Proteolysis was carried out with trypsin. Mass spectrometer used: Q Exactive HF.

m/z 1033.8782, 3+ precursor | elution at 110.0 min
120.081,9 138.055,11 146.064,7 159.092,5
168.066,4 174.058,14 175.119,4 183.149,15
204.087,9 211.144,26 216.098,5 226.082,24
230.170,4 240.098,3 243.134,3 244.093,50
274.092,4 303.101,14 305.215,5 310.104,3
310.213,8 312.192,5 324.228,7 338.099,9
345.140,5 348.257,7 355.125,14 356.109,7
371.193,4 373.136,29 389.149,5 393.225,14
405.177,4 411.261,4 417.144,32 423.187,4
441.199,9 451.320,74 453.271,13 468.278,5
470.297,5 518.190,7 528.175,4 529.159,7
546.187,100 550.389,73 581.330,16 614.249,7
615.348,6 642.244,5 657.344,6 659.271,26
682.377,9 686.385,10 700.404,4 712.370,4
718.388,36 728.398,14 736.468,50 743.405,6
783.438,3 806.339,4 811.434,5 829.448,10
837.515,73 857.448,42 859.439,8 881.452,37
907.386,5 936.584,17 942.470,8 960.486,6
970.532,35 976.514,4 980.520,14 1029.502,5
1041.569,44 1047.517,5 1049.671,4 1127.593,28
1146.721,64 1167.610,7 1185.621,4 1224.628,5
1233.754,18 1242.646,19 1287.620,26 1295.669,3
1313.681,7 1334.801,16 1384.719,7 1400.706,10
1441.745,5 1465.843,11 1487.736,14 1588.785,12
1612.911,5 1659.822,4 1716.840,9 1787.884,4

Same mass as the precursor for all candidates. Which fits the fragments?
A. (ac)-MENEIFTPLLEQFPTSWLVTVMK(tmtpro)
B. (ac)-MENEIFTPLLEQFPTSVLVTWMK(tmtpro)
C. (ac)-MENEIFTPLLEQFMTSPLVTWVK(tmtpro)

Choice C, (ac)-MENEIFTPLLEQFMTSPLVTWVK(tmtpro). In terms of matched b and y ions, the counts are 11 for A, 11 for B and 18 for C.

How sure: 99%
Labelled peaks:
- b(4), 546.187
- y(1), 451.320
- y(4), 837.515
- y(2), 550.389
- y(7), 1146.721
- EN internal, 244.093
- y(3), 736.468
- b(3), 417.144
- ENE internal, 373.136
- b(5), 659.271
- PL internal, 211.144
- EN-H2O internal, 226.082
- y(8), 1233.754
- y(5), 936.584
- PLLEQ internal, 581.330
- y(9), 1334.801
- PL-CO internal, 183.149
- ENE-H2O internal, 355.125
- b(2), 303.101
- b(1), 174.058
- PLLEQF internal, 728.398
- PLLE internal, 453.271
- y(10), 1465.843
- Imm-F, 120.081
- PLV internal, 310.213
- PLL internal, 324.228
- b(4)-NH3, 529.159
- a(4), 518.190
- a(1), 146.064
- EN-CO internal, 216.098
- a(3), 389.149
- b(5)-NH3, 642.244
- b(7), 907.386
- TPL internal, 312.192
- y(11), 1612.911
- cleaved tag, 305.215
- Imm-W, 159.092
- LEQ internal, 371.193
- y(6), 1049.671
- EQF internal, 405.177
- b(6), 806.339
- PLVT internal, 411.261
- b(4)-H2O, 528.175
- EI internal, 243.134